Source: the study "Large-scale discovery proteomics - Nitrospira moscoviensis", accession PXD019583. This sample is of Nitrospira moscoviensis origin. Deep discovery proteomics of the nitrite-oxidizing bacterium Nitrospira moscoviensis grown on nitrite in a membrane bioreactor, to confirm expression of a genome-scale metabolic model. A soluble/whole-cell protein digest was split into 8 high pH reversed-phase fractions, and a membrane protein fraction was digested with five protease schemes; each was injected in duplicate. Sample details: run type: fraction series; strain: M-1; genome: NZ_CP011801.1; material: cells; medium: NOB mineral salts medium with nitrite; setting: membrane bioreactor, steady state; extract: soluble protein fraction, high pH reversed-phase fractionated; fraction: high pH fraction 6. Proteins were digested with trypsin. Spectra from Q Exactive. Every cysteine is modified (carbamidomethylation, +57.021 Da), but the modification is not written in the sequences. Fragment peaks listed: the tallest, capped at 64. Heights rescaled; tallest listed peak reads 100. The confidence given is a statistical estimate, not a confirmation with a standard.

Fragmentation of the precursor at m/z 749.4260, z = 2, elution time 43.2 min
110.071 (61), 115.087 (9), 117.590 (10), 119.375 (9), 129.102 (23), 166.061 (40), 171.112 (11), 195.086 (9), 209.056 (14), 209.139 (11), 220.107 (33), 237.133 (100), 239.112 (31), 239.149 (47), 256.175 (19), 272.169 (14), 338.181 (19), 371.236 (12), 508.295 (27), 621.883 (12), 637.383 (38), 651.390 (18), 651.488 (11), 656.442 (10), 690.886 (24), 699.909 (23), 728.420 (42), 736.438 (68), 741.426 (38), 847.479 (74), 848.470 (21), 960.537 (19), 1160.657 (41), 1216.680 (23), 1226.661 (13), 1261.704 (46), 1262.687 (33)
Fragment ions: 272.17: y2 +PR | 371.24: y3 +V | 508.30: y4 +H | 847.48: y7 +PLE | 960.54: y8 +L | 1160.66: y10 +SL | 1261.70: y11 +T | 699.91: y12²⁺ +H | 237.13: b2 +VH | 338.18: b3 +T | 651.39: b6 +SLL | 1226.66: b11 | 690.89: y12-H2O²⁺ | 209.14: a2 | 239.11: int. HT | 110.07: imm(H)
Plausible peptides:
* VHTSLLPLEHVPR (0.99)
Mods: none
Formula: C68H112N20O18
Calculated mass: 1496.8463 Da
Intensity explained: 51%
Bond coverage: 8 of 12
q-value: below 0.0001
Protein match: Mercuric reductase (merA, A0A0K2GIB4)
Residues: 457-469
Protein's organism: Nitrospira moscoviensis
Measured neutral mass: 1496.837 Da
Residues whose order the peaks leave open: S4-L5, P7-E9, P12-R13